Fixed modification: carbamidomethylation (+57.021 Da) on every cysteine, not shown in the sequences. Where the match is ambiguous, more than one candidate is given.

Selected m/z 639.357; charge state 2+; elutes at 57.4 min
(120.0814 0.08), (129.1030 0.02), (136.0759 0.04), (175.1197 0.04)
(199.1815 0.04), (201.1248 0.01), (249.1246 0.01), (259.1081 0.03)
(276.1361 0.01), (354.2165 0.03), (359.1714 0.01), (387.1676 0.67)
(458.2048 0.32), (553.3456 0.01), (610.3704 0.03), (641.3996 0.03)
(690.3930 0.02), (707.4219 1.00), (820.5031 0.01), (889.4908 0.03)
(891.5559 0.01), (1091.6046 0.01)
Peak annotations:
175.1197: y1
553.3456: y5
610.3704: y6
707.4219: y7
354.2165: y7++
820.5031: y8
891.5559: y9
259.1081: b2
387.1676: b3
458.2048: b4
690.3930: y7-NH3
359.1714: a3
276.1361: internal FQ
120.0814: immonium F
Top candidate: [Gln->pyro-Glu]-QFQALPGPPALR
How sure: 0.99
Calculated monoisotopic mass: 1276.6928 Da | Share of listed intensity explained: 92% | Bond coverage: 7 of 11 | Source protein: Stabilizer of axonemal microtubules 5 (SAXO5, Q8NA69) | Position in protein: 213-224 | Species: Homo sapiens | Neutral mass: 1276.699 Da | Order not fixed by the main ion series: Q1-F2, P8-L11

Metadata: The sample was sourced from Homo sapiens. Protein cleavage by trypsin. The fragmentation method was HCD.